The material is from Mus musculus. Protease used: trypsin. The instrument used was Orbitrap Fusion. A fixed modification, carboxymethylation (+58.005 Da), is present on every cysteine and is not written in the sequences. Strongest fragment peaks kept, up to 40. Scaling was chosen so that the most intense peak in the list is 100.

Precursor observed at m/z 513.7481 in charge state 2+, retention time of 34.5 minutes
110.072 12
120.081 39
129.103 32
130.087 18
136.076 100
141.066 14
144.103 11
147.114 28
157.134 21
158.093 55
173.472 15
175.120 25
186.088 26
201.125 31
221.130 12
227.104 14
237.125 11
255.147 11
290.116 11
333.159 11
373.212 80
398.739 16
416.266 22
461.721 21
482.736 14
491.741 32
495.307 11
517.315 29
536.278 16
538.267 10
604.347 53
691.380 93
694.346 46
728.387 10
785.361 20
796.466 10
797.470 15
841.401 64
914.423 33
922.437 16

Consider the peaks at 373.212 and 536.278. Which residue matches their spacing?
With a residue mass of 163.063, tyrosine (Y) matches the gap of 163.066.

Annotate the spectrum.
immonium Y (136.076) | y3+ (373.212) | a2+ (158.093) | y6+ (694.346) | immonium F (120.081) | y1-H2O+ (129.103) | y1+ (147.114) | b2+ (186.088) | y1-NH3+ (130.087) | y4+ (536.278) | internal PE (227.104) | b3+ (333.159)

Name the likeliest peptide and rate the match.
NAFGTYPEK (99%)

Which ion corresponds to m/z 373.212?
m/z: 373.212 | Ion: y3+ | Description: the last 3 residues (PEK), charge 1+

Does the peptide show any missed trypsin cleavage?
No.

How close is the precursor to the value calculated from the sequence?
Theoretical m/z 513.7482; mass error -0.2 ppm.

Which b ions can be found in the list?
b2 and b3.